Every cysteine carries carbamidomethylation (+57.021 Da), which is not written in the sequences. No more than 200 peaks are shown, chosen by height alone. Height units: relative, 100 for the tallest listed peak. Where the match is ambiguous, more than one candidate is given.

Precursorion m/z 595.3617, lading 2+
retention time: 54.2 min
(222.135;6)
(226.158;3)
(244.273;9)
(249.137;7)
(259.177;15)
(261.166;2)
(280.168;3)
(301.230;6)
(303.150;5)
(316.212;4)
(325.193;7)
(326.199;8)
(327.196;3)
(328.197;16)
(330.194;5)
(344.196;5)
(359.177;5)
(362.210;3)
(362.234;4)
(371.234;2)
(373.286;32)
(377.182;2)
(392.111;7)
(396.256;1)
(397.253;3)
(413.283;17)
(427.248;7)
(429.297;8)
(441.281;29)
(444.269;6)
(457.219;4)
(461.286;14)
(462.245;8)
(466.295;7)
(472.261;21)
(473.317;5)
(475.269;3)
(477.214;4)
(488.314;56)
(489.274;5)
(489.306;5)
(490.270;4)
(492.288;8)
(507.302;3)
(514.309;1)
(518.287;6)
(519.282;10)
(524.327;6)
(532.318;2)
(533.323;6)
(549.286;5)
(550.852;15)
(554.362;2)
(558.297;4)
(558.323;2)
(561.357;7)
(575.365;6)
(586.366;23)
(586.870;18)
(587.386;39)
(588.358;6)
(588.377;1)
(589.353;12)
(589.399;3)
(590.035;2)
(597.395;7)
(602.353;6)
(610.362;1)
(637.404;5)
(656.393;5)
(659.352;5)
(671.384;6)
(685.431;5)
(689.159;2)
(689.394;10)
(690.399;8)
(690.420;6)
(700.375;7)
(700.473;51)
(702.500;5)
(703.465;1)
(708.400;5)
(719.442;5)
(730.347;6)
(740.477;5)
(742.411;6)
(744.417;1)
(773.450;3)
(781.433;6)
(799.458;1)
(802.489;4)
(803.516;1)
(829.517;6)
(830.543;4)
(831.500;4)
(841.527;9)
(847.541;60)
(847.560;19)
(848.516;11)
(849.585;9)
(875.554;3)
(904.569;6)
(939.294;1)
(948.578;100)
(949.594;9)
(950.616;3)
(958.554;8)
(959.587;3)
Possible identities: {"AGLTFLVDLIK": "99%"}
Modifications: none | Chemical formula: C57H96N12O15 | Calculated monoisotopic mass: 1188.7118 Da | Error: -2.5 ppm | Share of listed intensity explained: 46% | Bond coverage: 6 of 10 | Protein's organism: Escherichia coli | Stretches of unproven order: A1-L3, L9-K11
Peak assignments:
373.286  y3
488.314  y4
587.386  y5
700.473  y6
847.541  y7
948.578  y8
490.270  b5
829.517  y7-H2O
550.852  y10-H2O++
325.193  b4-H2O
472.261  b5-H2O
799.458  b8-H2O
586.366  precursor-H2O++
362.210  int. LTF
461.286  int. TFLV
586.870  precursor-H2O++ isotope

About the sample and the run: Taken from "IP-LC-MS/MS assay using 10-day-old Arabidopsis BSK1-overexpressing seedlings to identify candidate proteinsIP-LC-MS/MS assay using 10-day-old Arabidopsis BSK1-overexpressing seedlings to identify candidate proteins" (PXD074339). Sampled organism(s): Arabidopsis thaliana. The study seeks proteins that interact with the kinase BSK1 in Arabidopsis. Experimental condition: material: seedlings; time: 10 days; extract: anti-GFP immunoprecipitation. Digestion enzyme: trypsin. Measured on timsTOF Pro (CID).